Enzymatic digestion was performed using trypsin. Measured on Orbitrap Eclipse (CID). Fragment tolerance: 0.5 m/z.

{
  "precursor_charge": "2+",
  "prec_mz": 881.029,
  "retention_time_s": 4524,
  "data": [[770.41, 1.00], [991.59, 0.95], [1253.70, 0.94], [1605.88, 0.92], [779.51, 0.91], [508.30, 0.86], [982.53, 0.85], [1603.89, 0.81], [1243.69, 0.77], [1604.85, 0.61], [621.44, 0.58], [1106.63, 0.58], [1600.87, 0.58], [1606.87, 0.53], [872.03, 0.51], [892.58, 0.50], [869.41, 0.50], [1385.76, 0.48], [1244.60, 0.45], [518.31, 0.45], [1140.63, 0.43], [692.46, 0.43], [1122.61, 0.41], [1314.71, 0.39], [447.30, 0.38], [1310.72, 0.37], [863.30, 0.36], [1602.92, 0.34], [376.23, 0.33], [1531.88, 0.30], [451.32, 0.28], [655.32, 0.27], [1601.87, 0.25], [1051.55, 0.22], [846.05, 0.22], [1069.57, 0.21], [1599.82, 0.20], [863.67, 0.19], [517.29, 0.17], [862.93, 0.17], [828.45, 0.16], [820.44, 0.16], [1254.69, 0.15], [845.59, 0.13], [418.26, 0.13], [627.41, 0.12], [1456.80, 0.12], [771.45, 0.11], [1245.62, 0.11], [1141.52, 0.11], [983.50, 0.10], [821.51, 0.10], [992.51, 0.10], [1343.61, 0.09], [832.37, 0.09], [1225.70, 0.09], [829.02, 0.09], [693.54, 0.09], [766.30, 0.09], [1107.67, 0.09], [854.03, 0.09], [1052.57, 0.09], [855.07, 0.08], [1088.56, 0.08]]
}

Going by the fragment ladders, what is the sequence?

Neutral mass 1760.043 Da (precursor m/z 881.029, 2+).

y series | from C-terminus | start H2O + H+ (19.018):
y1 451.32: +432.30 = K(+304.21)
y2 508.30: +56.98 = G
y3 621.44: +113.14 = L/I
y4 692.46: +71.02 = A
y5 779.51: +87.05 = S
y6 892.58: +113.07 = L/I
y7 991.59: +99.01 = V
y8 1106.63: +115.04 = D
y9 1243.69: +137.06 = H
y10 1314.71: +71.02 = A
y11 1385.76: +71.05 = A
The gap from the last y ion to the whole peptide (MH+) is 375.29, which corresponds to A with the terminal +304.21

b fragments, read from the N-terminus, starting with one proton (1.007):
b1 376.23: +375.22 = A with the terminal +304.21
b2 447.30: +71.07 = A
b3 518.31: +71.01 = A
b4 655.32: +137.01 = H
b5 770.41: +115.09 = D
b6 869.41: +99.00 = V
b7 982.53: +113.12 = L/I
b8 1069.57: +87.04 = S
b9 1140.63: +71.06 = A
b10 1253.70: +113.07 = L/I
b11 1310.72: +57.02 = G
From the last b ion up to MH+ less water: 432.32 = K(+304.21)

The peptide comes out as (tmtpro)-AAAHDVLSALGK(tmtpro), calculated mass 1760.044 Da. Note that the steps do not separate L from I.

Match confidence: 0.99
Fragment assignments: 376.23 is b1, 447.30 is b2, 451.32 is y1, 508.30 is y2, 518.31 is b3, 621.44 is y3, 627.41 is a4, 655.32 is b4, 692.46 is y4, 770.41 is b5, 771.45 is b5 isotope, 779.51 is y5, 869.41 is b6, 872.03 is precursor-H2O++, 892.58 is y6, 982.53 is b7, 983.50 is b7 isotope, 991.59 is y7, 992.51 is y7 isotope, 1051.55 is b8-H2O, 1052.57 is b8-H2O isotope, 1069.57 is b8, 1088.56 is y8-H2O, 1106.63 is y8, 1107.67 is y8 isotope, 1122.61 is b9-H2O, 1140.63 is b9, 1141.52 is b9 isotope, 1225.70 is y9-H2O or a10, 1243.69 is y9, 1244.60 is y9 isotope, 1253.70 is b10, 1254.69 is b10 isotope, 1310.72 is b11, 1314.71 is y10, 1385.76 is y11